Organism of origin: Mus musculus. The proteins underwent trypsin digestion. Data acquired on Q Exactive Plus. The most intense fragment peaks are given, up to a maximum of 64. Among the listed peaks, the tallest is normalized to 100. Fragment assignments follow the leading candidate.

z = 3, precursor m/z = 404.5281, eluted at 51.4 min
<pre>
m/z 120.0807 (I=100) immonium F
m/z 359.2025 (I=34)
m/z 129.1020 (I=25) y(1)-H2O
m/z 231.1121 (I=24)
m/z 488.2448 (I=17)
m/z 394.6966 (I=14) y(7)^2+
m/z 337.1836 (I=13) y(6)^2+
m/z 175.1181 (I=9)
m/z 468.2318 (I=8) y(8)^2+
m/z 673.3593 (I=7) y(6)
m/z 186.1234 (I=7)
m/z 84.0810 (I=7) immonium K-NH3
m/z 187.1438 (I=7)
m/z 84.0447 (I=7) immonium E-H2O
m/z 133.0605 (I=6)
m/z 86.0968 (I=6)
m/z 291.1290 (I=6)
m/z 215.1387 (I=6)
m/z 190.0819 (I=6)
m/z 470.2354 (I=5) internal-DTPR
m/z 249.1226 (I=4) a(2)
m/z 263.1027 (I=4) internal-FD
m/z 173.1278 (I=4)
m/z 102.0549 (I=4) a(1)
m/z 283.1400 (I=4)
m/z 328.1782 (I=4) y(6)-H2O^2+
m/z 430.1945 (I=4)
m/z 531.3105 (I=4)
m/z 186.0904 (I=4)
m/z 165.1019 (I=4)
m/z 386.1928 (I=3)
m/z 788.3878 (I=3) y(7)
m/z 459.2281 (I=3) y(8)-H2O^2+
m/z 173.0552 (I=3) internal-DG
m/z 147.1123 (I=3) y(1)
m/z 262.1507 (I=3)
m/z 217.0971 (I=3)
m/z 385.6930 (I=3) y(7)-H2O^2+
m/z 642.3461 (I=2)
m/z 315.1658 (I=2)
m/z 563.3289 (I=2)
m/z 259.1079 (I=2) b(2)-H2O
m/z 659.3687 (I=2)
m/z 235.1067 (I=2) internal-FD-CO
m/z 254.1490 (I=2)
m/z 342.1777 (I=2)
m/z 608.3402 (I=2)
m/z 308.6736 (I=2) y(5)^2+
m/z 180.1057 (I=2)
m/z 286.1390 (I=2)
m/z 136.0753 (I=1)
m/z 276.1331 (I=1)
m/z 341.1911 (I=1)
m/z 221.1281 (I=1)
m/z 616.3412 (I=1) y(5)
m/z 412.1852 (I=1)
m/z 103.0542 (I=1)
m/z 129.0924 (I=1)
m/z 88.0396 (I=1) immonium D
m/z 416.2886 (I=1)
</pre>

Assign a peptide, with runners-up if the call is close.
EFFDGDTPRK
Confidence: near certain, 99%

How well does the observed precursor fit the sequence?
Theoretical m/z 404.5279; mass error +0.5 ppm.